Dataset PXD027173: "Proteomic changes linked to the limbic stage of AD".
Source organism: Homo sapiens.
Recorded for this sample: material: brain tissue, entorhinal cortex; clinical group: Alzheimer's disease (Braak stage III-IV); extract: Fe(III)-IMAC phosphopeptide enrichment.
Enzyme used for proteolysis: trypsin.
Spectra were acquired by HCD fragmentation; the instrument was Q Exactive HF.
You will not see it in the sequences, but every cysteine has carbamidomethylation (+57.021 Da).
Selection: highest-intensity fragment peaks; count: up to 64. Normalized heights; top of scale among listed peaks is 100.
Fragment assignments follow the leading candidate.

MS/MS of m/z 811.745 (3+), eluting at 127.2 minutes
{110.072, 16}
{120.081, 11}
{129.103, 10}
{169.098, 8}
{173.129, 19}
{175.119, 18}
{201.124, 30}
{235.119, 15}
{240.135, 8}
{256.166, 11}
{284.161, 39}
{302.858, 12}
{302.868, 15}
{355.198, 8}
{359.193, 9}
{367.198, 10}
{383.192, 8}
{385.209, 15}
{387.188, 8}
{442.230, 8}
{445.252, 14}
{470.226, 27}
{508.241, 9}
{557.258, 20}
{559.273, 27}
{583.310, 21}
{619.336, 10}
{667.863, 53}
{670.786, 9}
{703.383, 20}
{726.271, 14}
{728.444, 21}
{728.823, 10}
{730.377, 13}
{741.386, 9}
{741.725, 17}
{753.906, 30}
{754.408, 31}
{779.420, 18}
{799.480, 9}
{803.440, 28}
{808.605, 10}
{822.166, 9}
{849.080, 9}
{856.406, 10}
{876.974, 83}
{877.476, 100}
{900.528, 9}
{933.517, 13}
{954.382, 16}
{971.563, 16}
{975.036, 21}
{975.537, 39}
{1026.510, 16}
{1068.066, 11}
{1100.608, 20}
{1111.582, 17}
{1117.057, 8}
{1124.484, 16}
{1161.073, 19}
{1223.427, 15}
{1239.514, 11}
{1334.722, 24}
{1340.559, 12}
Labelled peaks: 877.476 -> y17(2+) isotope, 876.974 -> y17(2+), 667.863 -> y13(2+), 975.537 -> y19-98(2+) isotope, 754.408 -> y15(2+) isotope, 201.124 -> b2, 753.906 -> y15(2+), 803.440 -> y16(2+), 470.226 -> b5-98, 1334.722 -> y13, 975.036 -> y19-98(2+), 583.310 -> b6-98, 728.444 -> y7, 703.383 -> y14(2+), 1100.608 -> y11, 173.129 -> a2, 175.119 -> y1, 1111.582 -> y22-98(2+), 971.563 -> y10, 110.072 -> immonium H, 235.119 -> internal PH, 445.252 -> y4, 933.517 -> y18(2+), 730.377 -> b7-98, 120.081 -> immonium F, 1068.066 -> y21-98(2+), 619.336 -> y12(2+), 359.193 -> a4, 900.528 -> y9, 799.480 -> y8, 240.135 -> b3-18, 1117.057 -> y21(2+), 387.188 -> b4, 169.098 -> internal AP
Suggested sequence: ISGET[+79.9663]IFVTAPHEATAGIIGVNR (near certain, 99%)
Modified residues: phosphorylation on T5
Monoisotopic mass: 2432.2101 Da
Explained intensity: 65%
Backbone bonds with an ion: 16 of 22
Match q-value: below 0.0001
Protein's organism: Homo sapiens